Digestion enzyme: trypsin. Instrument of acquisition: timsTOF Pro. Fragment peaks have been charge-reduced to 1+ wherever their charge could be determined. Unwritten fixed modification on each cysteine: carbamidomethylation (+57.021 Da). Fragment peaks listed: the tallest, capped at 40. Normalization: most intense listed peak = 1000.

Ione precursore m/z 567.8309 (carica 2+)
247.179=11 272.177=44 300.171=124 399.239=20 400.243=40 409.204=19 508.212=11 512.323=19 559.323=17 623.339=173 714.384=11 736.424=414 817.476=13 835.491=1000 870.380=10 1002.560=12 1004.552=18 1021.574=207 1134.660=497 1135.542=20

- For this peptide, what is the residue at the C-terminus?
  Lysine, written K.

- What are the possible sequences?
  LWVIK[+86.0368]FDK
Probability correct: 90%

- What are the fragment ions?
  409.204 y3; 623.339 y4; 736.424 y5; 835.491 y6; 1021.574 y7; 300.171 b2; 399.239 b3; 512.323 b4; 817.476 y6-18; 1004.552 y7-17; 272.177 a2; 559.323 p-17(2+); 1134.660 p

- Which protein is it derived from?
  Stalled ribosome sensor GCN1 (Gcn1, E9PVA8), residues 1130 to 1137.

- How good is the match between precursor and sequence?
  That is an error of -1.1 ppm, since the calculated m/z is 567.8315.